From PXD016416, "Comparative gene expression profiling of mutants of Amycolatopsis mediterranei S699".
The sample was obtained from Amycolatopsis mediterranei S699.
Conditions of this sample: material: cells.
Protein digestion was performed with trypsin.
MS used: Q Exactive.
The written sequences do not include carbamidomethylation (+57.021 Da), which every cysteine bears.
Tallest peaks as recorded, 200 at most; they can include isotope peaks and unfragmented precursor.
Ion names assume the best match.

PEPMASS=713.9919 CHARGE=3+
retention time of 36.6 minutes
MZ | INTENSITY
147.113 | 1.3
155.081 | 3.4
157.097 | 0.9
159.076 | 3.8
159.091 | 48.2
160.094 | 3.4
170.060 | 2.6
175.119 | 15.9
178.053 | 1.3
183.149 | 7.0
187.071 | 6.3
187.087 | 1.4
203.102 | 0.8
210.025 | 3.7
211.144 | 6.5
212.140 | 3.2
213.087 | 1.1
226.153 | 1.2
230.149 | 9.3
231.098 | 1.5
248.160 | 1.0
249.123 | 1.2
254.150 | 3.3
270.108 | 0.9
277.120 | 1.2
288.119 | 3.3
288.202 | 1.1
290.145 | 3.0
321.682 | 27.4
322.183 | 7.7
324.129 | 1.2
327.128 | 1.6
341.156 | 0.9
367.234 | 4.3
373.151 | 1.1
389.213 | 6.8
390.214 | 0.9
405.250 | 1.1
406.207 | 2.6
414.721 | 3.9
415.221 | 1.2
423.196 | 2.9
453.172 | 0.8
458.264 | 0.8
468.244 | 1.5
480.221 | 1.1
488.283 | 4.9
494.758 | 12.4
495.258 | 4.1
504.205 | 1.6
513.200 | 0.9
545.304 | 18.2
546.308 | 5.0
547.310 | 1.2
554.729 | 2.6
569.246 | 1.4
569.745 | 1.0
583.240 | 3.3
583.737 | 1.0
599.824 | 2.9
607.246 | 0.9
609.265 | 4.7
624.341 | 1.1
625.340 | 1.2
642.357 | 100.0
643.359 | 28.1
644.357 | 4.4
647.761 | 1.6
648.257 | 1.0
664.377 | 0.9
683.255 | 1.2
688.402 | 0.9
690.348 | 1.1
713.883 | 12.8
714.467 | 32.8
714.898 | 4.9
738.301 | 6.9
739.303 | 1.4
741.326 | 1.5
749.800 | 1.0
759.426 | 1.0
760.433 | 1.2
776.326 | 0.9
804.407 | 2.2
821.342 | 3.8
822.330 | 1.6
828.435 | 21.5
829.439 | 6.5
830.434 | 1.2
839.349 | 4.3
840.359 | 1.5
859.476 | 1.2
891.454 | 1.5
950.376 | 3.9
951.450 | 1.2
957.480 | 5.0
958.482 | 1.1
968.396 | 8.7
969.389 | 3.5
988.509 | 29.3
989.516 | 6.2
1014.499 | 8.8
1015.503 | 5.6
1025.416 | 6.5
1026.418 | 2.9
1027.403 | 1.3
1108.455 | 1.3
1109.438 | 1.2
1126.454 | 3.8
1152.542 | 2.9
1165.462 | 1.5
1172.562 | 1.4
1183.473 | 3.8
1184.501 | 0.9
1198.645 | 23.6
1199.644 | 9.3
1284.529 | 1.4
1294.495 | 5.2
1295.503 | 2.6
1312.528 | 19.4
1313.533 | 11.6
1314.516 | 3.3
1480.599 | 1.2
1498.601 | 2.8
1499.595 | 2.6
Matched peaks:
175.119 y1
290.145 y2
389.213 y3
488.283 y4
545.304 y5
642.357 y6
321.682 y6^2
828.435 y7
414.721 y7^2
957.480 y8
1014.499 y9
1172.562 y11
157.097 b2
423.196 b4
480.221 b5
609.265 b6
738.301 b7
839.349 b8
968.396 b9
1025.416 b10
1126.454 b11
1183.473 b12
1312.528 b13
1498.601 b14
749.800 b14^2
624.341 y6-H2O
406.207 y7-NH3^2
821.342 b8-H2O
950.376 b9-H2O
504.205 b10-H2O^2
1108.455 b11-H2O
554.729 b11-H2O^2
1165.462 b12-H2O
583.240 b12-H2O^2
647.761 b13-H2O^2
1480.599 b14-H2O
1284.529 a13
155.081 internal PG
159.076 internal GT
187.071 internal GE
203.102 internal ET-CO
213.087 internal ET-H2O
231.098 internal ET
254.150 internal PGV
270.108 internal TEG-H2O
288.119 internal TEG
324.129 internal EHG
373.151 internal GEW
453.172 internal EHGE
468.244 internal PGVVD
159.091 imm. W
160.094 imm. W iso1
322.183 y6^2 iso1
390.214 y3 iso1
415.221 y7^2 iso1
546.308 y5 iso1
583.737 b12-H2O^2 iso1
643.359 y6 iso1
644.357 y6 iso2
739.303 b7 iso1
829.439 y7 iso1
840.359 b8 iso1
958.482 y8 iso1
1015.503 y9 iso1
1026.418 b10 iso1
1313.533 b13 iso1
1499.595 b14 iso1
Match: GVEHGEETEGTGEWPGVVDR (99%)
PTMs: none
Precursor error: +1.6 ppm
Backbone bonds with an ion: 17 of 19
Protein match: Imidazole glycerol phosphate synthase subunit HisH (hisH, A0A9R0NUF4)
Taxon: Amycolatopsis mediterranei
Order not shown by the fragments: G1-V2, E3-H4
Probably co-isolated: TKPLPGWTAEVTK/2 at m/z 714.40, with y1 147.113, b2 230.149, y2 248.160, y5 547.310, y8 891.454, y9 988.509, y11 1198.645